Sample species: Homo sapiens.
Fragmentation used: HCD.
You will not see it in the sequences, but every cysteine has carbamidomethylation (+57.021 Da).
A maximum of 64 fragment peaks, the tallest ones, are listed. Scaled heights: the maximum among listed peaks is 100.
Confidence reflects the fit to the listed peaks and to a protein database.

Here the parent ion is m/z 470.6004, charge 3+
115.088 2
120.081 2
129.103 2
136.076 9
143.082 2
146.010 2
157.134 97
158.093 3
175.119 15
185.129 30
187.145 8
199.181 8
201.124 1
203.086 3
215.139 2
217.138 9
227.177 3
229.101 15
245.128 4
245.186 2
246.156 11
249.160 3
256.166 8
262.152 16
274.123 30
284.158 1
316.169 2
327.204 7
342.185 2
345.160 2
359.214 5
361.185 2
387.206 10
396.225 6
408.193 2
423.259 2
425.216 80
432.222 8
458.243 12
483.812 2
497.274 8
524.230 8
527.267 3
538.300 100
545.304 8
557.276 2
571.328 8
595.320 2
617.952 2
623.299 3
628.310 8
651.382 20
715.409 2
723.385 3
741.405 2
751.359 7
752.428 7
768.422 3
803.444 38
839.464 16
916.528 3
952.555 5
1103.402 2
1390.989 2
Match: AIAAMLSTILYSR, very strong, 99%
Molecular formula: C63H108N16O18S
Monoisotopic mass: 1408.7748 Da
Error: +3.2 ppm
Intensity explained: 74%
Bonds covered: 11 of 12
Measured neutral mass: 1408.779 Da
Residues the ladder does not order: A1-I2
Matched peaks: 115.088 = AA-CO internal, 136.076 = imm Y, 143.082 = AA internal, 157.134 = a(2), 158.093 = y(1)-NH3, 175.119 = y(1), 185.129 = b(2), 187.145 = TI-CO internal, 199.181 = IL-CO internal, 201.124 = LS internal, 203.086 = AM internal, 215.139 = TI internal, 227.177 = IL internal, 245.128 = y(2)-NH3, 256.166 = b(3), 262.152 = y(2), 274.123 = AAM internal, 316.169 = AML internal, 327.204 = b(4), 387.206 = IAAM internal, 408.193 = y(3)-NH3, 425.216 = y(3), 458.243 = b(5), 538.300 = y(4), 571.328 = b(6), 651.382 = y(5), 741.405 = b(8)-H2O, 752.428 = y(6), 839.464 = y(7), 952.555 = y(8)